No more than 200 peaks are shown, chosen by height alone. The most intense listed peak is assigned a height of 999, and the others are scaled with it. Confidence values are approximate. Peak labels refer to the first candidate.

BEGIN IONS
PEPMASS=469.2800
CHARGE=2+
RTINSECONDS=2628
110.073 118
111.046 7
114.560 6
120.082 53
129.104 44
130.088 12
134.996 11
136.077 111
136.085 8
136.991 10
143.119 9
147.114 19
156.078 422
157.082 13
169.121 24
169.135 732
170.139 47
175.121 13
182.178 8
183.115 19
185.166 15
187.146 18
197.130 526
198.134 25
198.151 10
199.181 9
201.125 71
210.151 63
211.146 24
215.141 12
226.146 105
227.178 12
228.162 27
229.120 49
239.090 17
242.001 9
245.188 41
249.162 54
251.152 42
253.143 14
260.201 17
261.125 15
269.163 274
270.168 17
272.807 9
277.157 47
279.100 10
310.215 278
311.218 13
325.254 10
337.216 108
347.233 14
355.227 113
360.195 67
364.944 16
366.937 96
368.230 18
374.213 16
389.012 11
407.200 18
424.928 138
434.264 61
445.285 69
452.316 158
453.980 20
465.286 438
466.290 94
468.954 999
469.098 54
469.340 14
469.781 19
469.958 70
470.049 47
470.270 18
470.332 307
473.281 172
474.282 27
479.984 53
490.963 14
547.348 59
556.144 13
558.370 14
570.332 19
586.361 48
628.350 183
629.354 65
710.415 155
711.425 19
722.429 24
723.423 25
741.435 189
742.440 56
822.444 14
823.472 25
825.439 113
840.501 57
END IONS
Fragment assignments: 169.135 (a2), 197.130 (b2), 465.286 (y4), 156.078 (y1), 310.215 (b3), 269.163 (y2), 741.435 (y6), 628.350 (y5), 473.281 (b4), 110.073 (imm. H), 136.077 (imm. Y), 466.290 (y4 isotope), 445.285 (a4), 360.195 (YPV internal), 629.354 (y5 isotope), 840.501 (y7), 742.440 (y6 isotope), 249.162 (IY-CO internal), 170.139 (a2 isotope), 277.157 (IY internal), 251.152 (y2-H2O), 474.282 (b4 isotope), 198.134 (b2 isotope), 570.332 (b5), 368.230 (y3), 270.168 (y2 isotope), 374.213 (IYP internal), 261.125 (YP internal), 311.218 (b3 isotope), 157.082 (y1 isotope)
Assignment: PVIYPVLH (0.99)
Chemical formula: C47H72N10O10 | Mass error: +2.3 ppm | Matched intensity: 54% | Cleavages seen: 7 of 7

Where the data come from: Taxon: Homo sapiens. Fragmented by HCD.